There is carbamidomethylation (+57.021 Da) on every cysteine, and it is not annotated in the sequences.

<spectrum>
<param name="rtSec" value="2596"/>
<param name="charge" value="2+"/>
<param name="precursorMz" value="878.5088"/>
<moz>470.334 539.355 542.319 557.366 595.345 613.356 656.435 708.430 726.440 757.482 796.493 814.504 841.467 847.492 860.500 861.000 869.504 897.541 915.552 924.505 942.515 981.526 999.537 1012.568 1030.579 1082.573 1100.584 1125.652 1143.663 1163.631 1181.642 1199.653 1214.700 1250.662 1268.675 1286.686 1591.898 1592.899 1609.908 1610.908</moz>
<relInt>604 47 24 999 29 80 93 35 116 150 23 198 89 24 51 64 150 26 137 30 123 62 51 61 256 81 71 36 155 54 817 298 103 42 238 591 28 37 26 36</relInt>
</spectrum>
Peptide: VVTELALDTGTVSPLLK (99%)
Molecular formula: C79H138N18O26
Mass error: +0.0 ppm
Bond coverage: 10 of 16
Protein's organism: Staphylococcus aureus
Residues the ladder does not order: V1-L5, P14-L16
Peaks accounted for: 557.366: y5, 1181.642: b12-H2O, 470.334: y4, 1286.686: b13, 1199.653: b12, 1030.579: y10, 1268.675: b13-H2O, 814.504: y8, 1143.663: y11, 757.482: y7, 869.504: parent-H2O(2+), 915.552: y9, 942.515: b9, 726.440: b7, 1214.700: y12, 656.435: y6, 841.467: b8, 1082.573: b11-H2O, 613.356: b6, 1100.584: b11, 981.526: b10-H2O, 1012.568: y10-H2O, 999.537: b10, 539.355: y5-H2O, 1592.899: b16-H2O M+1, 1125.652: y11-H2O, 1610.908: b16 M+1, 708.430: b7-H2O, 924.505: b9-H2O, 595.345: b6-H2O, 1591.898: b16-H2O, 1609.908: b16, 897.541: y9-H2O, 542.319: b5, 796.493: y8-H2O

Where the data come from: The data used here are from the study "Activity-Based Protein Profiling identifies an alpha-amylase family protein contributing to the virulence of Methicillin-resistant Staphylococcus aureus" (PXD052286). The analysed material came from Staphylococcus aureus. Sample conditions: strain: USA300 JE2; material: cells; medium: tryptic soy agar with 100 mM MgCl2; time: 24 h growth; extract: streptavidin enrichment of probe-labelled proteins. Digestion of the proteins employed trypsin. The fragmentation method was CID, and the measurements were made on LTQ Orbitrap.